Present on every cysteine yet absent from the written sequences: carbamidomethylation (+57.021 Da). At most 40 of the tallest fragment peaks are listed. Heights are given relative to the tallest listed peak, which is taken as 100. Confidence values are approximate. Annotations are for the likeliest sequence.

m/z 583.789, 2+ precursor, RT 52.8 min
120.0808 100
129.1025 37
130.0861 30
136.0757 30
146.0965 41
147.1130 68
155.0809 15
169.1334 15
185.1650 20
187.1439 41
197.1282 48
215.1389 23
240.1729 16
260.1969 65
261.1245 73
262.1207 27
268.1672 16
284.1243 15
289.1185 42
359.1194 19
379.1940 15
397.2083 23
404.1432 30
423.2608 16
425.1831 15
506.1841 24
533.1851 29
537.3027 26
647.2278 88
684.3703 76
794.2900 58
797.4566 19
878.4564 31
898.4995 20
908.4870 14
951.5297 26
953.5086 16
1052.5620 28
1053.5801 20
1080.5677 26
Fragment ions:
| m/z | ion |
|---|---|
| 147.11 | y1 |
| 260.20 | y2 |
| 878.46 | y7 |
| 289.12 | b2 |
| 404.14 | b3 |
| 533.19 | b4 |
| 647.23 | b5 |
| 794.29 | b6 |
| 129.10 | y1-H2O |
| 130.09 | y1-NH3 |
| 146.10 | a1 |
| 261.12 | a2 |
| 359.12 | DEN internal |
| 506.18 | DENF internal |
| 120.08 | F immonium |
Hits:
1. (+26)-FDDENFILK | fairly confident
Mods: an acetaldehyde adduct on the N-terminus; Calculated monoisotopic mass: 1165.5655 Da; Explained intensity: 55%; Neutral mass: 1165.563 Da

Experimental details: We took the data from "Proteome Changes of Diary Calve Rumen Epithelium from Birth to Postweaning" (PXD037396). Organism(s): Bos taurus. Recorded for this sample: strain: Holstein; material: rumen epithelium. Proteins were proteolysed with trypsin. Note that the data were acquired on Q Exactive HF with HCD fragmentation.